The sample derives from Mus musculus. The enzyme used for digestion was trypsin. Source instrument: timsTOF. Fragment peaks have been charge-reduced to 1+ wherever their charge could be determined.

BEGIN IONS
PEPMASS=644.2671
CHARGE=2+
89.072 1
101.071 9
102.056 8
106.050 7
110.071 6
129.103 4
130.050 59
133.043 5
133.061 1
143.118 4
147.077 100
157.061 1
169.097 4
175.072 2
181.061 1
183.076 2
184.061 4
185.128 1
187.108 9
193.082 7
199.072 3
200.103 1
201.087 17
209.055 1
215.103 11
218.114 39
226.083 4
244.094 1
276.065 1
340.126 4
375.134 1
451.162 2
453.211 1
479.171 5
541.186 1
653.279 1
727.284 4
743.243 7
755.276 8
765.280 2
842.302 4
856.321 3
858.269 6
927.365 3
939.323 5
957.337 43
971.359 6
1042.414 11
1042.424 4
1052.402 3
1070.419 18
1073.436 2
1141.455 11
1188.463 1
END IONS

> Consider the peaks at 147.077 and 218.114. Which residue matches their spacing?
That is a gap of 71.037, so it matches alanine (A) (residue mass 71.037).

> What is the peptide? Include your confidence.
{"VDC[Carbamidomethyl]DQHSDIAQ": "99%"}

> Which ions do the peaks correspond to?
imm. Q (101.071) | imm. H (110.071) | y1-NH3+ (130.050) | imm. C(cam) (133.043) | y1+ (147.077) | IA internal (185.128) | a2+ (187.108) | y2-H2O+ (200.103) | y2-NH3+ (201.087) | b2+ (215.103) | y2+ (218.114) | DQ internal (244.094) | DC[Carbamidomethyl] internal (276.065) | HSD internal (340.126) | b3+ (375.134) | HSDI internal (453.211) | b8++ (479.171) | C[Carbamidomethyl]DQH internal (541.186) | y6-NH3+ (653.279) | a6+ (727.284) | b6+ (755.276) | b7+ (842.302) | b8-H2O+ (939.323) | b8+ (957.337) | a9+ (1042.424) | b9-H2O+ (1052.402) | b9+ (1070.419) | y9+ (1073.436) | b10+ (1141.455) | y10+ (1188.463)

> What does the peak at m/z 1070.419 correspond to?
Assignment for m/z 1070.419: b9+, i.e. the first 9 residues (VDCDQHSDI), charge 1+.

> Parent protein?
Endoplasmic reticulum resident protein 44 (Erp44, Q9D1Q6), residues 90 to 100.

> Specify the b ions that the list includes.
b2, b3, b6, b7, b8, b9 and b10.

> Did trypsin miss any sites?
Zero.